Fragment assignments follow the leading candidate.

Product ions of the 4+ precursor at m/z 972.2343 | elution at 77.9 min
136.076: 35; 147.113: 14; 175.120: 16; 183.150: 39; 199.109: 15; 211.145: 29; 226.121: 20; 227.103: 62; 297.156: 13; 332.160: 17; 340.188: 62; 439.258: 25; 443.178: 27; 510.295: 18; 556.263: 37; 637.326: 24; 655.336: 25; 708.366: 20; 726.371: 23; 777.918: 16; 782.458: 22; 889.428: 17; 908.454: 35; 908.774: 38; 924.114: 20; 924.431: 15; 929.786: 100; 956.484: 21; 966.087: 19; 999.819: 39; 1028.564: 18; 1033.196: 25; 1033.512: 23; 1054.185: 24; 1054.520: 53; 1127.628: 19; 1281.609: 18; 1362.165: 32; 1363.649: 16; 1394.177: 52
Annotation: 147.113 (y1) | 782.458 (y7) | 1028.564 (y9) | 1127.628 (y10) | 777.918 (y15++) | 1281.609 (y25++) | 1394.177 (y27++) | 929.786 (y27+++) | 999.819 (y29+++) | 1054.185 (y30+++) | 443.178 (b4) | 556.263 (b5) | 655.336 (b6) | 726.371 (b7) | 889.428 (b8) | 1362.165 (y27-CH4SO++) | 637.326 (b6-H2O) | 708.366 (b7-H2O) | 183.150 (PL-CO internal) | 199.109 (TP internal) | 211.145 (PL internal) | 226.121 (PQ internal) | 227.103 (PE internal) | 297.156 (PQA internal) | 332.160 (AYP internal) | 340.188 (PEL internal) | 439.258 (PELV internal) | 510.295 (PELVA internal) | 136.076 (immonium Y) | 1054.520 (y30+++ iso1)
Sequence: DTPELVAYPLPQASSSYM(ox)HGGNPSGSVVM(ox)VSGLHQLK
How sure: high
Monoisotopic mass: 3884.8713 Da | Precursor mass error: +9.5 ppm | Explained intensity: 80% | Bonds covered: 12 of 36 | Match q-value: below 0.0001 | Protein: Heterogeneous nuclear ribonucleoprotein L-like (HNRNPLL, Q8WVV9) | Protein's organism: Homo sapiens | Precursor neutral mass: 3884.908 Da | Order taken from the database: D1-E4, P9-L10, P11-Q12, A13-N22, P23-V27, M29-V30, S31-L36

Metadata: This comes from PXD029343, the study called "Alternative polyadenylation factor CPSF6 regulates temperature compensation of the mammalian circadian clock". The sample was obtained from Homo sapiens. Sample details: strain: U-2 OS; material: cells. Proteolytic enzyme: trypsin. Instrument used: Q Exactive HF. Fragmentation used: HCD.